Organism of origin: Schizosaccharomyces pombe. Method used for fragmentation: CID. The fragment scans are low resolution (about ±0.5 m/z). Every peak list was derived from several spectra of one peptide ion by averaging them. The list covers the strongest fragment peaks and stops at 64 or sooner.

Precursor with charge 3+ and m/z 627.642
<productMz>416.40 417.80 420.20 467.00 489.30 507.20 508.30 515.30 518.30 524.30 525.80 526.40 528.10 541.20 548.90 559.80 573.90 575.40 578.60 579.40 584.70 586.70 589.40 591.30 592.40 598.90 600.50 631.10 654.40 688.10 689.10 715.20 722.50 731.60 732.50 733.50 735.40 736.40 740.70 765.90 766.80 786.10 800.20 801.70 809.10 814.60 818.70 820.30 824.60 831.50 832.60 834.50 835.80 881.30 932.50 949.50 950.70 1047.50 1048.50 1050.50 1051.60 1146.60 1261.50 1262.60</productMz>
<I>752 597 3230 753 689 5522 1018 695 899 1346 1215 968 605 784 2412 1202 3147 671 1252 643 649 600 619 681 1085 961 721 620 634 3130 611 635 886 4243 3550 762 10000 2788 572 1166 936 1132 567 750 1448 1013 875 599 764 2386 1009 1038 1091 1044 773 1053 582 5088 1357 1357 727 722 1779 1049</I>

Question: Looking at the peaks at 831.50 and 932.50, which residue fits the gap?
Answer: A difference of 101.00 is observed; it matches threonine (T), residue mass 101.05.

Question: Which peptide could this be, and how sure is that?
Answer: VFIENEVTDVDISSADK
Reliability: secure, 99%
Next best: none close

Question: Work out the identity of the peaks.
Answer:
mz,ion
420.20,y4
507.20,y5
735.40,y7
834.50,y8
417.80,y8^2+
949.50,y9
1050.50,y10
525.80,y10^2+
489.30,b4
831.50,b7
932.50,b8
1047.50,b9
524.30,b9^2+
1146.60,b10
573.90,b10^2+
1261.50,b11
688.10,b12^2+
731.60,b13^2+
809.10,y15-H2O^2+
515.30,b9-H2O^2+
722.50,b13-H2O^2+
765.90,b14-H2O^2+
508.30,y5 iso1
736.40,y7 iso1
832.60,b7 iso1
1048.50,b9 iso1
1051.60,y10 iso1
1262.60,b11 iso1

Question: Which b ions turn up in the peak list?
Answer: b4, b7, b8, b9, b10, b11, b12 and b13.

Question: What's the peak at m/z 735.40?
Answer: The ion y7 gives the peak at m/z 735.40; it corresponds to the last 7 residues (DISSADK), charge 1+.

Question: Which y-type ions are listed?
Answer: y4, y5, y7, y8, y9 and y10.

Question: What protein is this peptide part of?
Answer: Peroxisomal membrane associated protein 20 (pmp20, O14313), residues 135 to 151.